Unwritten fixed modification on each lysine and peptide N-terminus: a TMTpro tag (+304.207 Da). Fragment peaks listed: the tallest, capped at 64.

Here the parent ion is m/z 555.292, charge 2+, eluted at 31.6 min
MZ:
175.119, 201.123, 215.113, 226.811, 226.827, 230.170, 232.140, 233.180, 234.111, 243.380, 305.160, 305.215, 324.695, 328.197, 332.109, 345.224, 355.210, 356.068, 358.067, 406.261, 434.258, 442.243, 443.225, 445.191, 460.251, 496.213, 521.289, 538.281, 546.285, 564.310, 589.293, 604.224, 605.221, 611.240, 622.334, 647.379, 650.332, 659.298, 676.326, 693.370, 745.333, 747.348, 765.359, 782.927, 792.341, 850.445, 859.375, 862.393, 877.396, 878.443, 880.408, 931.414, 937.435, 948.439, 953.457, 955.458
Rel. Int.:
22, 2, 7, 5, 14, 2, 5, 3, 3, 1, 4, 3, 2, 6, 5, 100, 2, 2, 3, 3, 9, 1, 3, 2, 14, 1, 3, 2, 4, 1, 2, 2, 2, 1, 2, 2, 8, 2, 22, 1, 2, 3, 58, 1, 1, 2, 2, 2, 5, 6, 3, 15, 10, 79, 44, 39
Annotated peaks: {"175.119": "y1", "215.113": "y2-NH3", "232.140": "y2", "305.215": "whole tag", "328.197": "y3-NH3", "332.109": "internal SED", "345.224": "y3", "406.261": "a1", "434.258": "b1", "442.243": "y4-H2O", "443.225": "y4-NH3", "445.191": "internal SEDL", "460.251": "y4", "521.289": "b2", "546.285": "p-H2O++", "589.293": "y5", "622.334": "a3", "650.332": "b3", "659.298": "y6-NH3", "676.326": "y6", "747.348": "b4-H2O", "765.359": "b4", "850.445": "a5", "878.443": "b5"}
Best match: ESEDLGR (99%)
Chemical formula: C39[13C]7H77N11[15N]2O18 | Theoretical neutral mass: 1108.5685 Da | Intensity explained: 53% | Backbone bonds with an ion: 6 of 6 | Protein match: Ribosomal RNA small subunit methyltransferase H (rsmH, P62469) | Organism: Bdellovibrio bacteriovorus | Neutral mass: 1108.569 Da

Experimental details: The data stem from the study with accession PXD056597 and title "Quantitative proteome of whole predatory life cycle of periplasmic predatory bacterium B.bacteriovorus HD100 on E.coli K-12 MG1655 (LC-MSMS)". Sample: Bdellovibrio bacteriovorus HD100. The sample: strain: HD100 and K-12 MG1655; material: cell pellet; genotype: wild type; medium: Ca/HEPES buffer. Proteins were cut into peptides with trypsin. The instrument was Orbitrap Fusion Lumos.